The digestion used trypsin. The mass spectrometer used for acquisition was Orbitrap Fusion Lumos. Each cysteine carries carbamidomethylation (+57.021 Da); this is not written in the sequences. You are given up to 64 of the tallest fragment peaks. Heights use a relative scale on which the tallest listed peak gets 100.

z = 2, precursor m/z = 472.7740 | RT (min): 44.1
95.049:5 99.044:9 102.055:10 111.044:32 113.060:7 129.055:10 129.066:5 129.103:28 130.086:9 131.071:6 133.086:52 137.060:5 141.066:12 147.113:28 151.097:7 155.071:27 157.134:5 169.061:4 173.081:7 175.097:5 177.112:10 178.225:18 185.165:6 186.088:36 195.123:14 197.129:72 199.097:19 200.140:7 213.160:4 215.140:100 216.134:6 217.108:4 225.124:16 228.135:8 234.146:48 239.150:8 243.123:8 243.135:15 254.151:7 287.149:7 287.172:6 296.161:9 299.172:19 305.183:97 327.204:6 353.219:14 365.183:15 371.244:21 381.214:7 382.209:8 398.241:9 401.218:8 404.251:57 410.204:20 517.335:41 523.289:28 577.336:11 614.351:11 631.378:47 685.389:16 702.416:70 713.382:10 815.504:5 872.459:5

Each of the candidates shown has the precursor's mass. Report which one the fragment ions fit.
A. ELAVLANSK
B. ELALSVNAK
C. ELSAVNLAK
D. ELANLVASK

D

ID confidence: secure
Identified fragments: y1 = 147.11, y2 = 234.15, y3 = 305.18, y4 = 404.25, y5 = 517.34, y6 = 631.38, y7 = 702.42, y8 = 815.50, b2 = 243.14, y1-H2O = 129.10, y1-NH3 = 130.09, y2-H2O = 216.13, y3-H2O = 287.17, y6-NH3 = 614.35, y7-NH3 = 685.39, b2-H2O = 225.12, b3-H2O = 296.16, b4-H2O = 410.20, b5-H2O = 523.29, a1 = 102.06, a2 = 215.14, int. LV-CO = 185.17, int. AN = 186.09, int. NL-CO = 200.14, int. LV = 213.16, int. NL = 228.14, int. LAN = 299.17, int. NLV = 327.20, int. ANLV = 398.24